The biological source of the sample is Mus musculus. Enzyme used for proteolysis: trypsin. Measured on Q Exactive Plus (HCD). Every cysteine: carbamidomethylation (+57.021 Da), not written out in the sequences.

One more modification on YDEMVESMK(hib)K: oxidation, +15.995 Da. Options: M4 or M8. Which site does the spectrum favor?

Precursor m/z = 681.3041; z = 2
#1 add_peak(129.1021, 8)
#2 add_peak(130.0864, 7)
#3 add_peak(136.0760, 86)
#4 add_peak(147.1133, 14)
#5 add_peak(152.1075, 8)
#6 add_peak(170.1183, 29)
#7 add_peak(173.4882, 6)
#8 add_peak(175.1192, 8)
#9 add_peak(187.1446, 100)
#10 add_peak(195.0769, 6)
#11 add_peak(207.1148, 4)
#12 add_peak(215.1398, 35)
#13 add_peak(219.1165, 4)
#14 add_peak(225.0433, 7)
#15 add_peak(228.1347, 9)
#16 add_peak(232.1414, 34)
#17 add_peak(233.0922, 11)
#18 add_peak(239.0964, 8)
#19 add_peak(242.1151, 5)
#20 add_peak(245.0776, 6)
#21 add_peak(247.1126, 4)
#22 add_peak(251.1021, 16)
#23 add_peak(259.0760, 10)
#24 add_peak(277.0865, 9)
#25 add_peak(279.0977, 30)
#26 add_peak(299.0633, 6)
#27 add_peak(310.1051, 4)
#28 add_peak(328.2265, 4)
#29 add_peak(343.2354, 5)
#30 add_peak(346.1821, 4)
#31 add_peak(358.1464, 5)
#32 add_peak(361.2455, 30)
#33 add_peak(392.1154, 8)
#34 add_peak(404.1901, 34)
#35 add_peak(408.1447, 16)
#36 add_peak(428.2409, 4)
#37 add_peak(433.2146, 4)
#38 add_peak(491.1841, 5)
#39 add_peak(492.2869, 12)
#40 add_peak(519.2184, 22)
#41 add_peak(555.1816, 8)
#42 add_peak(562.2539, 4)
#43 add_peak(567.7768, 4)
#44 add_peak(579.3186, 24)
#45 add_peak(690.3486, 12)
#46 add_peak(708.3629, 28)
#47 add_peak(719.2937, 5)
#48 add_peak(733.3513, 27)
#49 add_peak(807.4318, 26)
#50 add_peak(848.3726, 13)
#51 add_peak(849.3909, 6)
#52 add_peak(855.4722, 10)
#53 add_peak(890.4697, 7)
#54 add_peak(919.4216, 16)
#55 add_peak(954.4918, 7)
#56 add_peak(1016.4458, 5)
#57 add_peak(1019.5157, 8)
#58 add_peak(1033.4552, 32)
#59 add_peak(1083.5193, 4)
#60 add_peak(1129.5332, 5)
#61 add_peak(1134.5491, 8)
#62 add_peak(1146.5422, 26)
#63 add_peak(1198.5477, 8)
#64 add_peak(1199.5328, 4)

Placement on M4 fits y4 at 579.3186, y5 at 708.3629 and y6 at 807.4318; placement on M8 does not. With the modification at M4, the peptide reads YDEM(ox)VESMK(hib)K.

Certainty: 0.90
Annotation:
m/z 147.1133: y1 +K
m/z 361.2455: y2 +K(hib)
m/z 492.2869: y3 +M
m/z 579.3186: y4 +S
m/z 708.3629: y5 +E
m/z 807.4318: y6 +V
m/z 1083.5193: y8 +EM(ox)
m/z 1198.5477: y9 +D
m/z 279.0977: b2 +YD
m/z 408.1447: b3 +E
m/z 555.1816: b4 +M(ox)
m/z 129.1021: y1-H2O
m/z 130.0864: y1-NH3
m/z 343.2354: y2-H2O
m/z 690.3486: y5-H2O
m/z 890.4697: y7-CH4SO
m/z 1019.5157: y8-CH4SO
m/z 719.2937: b6-CH4SO
m/z 251.1021: a2
m/z 392.1154: internal DEM(ox)
m/z 433.2146: internal SMK(hib)
m/z 491.1841: internal DEM(ox)V
m/z 562.2539: internal ESMK(hib)
m/z 136.0760: immonium Y